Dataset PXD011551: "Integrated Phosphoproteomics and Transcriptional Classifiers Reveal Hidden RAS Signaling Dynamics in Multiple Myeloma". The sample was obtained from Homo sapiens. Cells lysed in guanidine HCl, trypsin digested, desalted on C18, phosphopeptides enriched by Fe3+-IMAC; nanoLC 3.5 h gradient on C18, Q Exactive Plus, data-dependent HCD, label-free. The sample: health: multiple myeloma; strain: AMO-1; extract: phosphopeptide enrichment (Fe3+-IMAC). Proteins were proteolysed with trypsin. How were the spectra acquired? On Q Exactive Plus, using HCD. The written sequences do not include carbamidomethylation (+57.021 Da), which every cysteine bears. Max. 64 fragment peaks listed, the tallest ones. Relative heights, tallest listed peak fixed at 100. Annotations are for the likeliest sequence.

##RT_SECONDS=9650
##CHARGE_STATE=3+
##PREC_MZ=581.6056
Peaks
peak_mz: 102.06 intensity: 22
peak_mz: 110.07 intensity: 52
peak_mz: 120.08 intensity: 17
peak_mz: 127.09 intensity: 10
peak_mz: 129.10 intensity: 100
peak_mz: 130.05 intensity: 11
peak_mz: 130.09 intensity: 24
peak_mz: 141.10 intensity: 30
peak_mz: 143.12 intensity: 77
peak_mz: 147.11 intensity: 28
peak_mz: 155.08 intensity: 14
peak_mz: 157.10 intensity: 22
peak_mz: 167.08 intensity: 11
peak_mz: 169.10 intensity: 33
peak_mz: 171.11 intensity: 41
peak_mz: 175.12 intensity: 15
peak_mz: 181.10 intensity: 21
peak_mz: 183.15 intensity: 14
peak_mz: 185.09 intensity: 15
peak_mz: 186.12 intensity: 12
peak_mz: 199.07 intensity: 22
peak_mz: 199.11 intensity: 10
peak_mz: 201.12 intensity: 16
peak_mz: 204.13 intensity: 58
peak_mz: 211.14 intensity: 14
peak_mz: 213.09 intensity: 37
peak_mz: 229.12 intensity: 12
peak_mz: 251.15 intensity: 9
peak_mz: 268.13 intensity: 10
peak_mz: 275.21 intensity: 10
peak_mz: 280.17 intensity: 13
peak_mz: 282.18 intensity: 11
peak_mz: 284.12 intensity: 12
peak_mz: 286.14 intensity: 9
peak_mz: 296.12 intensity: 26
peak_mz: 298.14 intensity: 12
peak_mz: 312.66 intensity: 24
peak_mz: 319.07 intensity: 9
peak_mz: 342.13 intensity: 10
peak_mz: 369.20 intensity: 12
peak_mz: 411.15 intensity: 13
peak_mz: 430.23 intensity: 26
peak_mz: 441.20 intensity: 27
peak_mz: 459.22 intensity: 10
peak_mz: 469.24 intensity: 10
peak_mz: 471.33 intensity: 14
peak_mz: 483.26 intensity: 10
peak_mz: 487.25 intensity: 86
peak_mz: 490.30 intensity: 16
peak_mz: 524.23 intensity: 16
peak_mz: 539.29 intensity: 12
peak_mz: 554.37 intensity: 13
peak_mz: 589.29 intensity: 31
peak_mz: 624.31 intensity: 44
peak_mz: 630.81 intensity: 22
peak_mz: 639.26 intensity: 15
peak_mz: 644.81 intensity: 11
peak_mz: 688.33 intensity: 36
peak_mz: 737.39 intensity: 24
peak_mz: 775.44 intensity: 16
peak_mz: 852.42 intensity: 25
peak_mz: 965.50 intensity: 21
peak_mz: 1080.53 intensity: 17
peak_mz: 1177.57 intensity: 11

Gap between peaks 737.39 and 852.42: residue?
Here the gap is 115.03, a match for aspartate (D) with its residue mass of 115.03.

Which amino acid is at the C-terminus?
Lysine [K].

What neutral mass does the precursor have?
1741.795 Da [(m/z − 1.00728) × 3].

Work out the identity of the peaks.
129.10 [a(2)], 487.25 [y(5)], 143.12 [internal GI-CO], 204.13 [y(2)], 110.07 [H immonium], 624.31 [y(6)], 171.11 [internal GI], 213.09 [internal PD], 688.33 [y(13)-H3PO4++], 589.29 [y(11)++], 147.11 [y(1)], 441.20 [internal PDID], 430.23 [y(4)], 852.42 [y(8)], 312.66 [y(6)++], 737.39 [y(7)], 130.09 [y(1)-NH3], 157.10 [b(2)], 630.81 [y(12)-H3PO4++], 102.06 [E immonium], 965.50 [y(9)], 1080.53 [y(10)], 201.12 [internal ID-CO], 185.09 [internal PD-CO], 155.08 [internal GP], 369.20 [y(7)++], 284.12 [internal GPE], 229.12 [internal ID], 186.12 [y(2)-H2O], 1177.57 [y(11)], 483.26 [y(9)++], 127.09 [internal GP-CO], 469.24 [y(5)-H2O], 286.14 [internal GID], 251.15 [internal IH]

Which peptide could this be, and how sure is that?
VGIDT(ph)PDIDIHGPEGK (high)

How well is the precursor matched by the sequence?
Taking 581.6047 as the calculated m/z, the error equals +1.5 ppm.

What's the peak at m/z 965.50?
The ion observed at m/z 965.50 is y(9). It represents the last 9 residues (IDIHGPEGK), charge 1+.

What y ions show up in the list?
y1, y2, y4, y5, y6, y7, y8, y9, y10 and y11.

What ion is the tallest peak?
Peak at m/z 129.10, assigned a(2): the first 2 residues (VG), charge 1+, minus CO.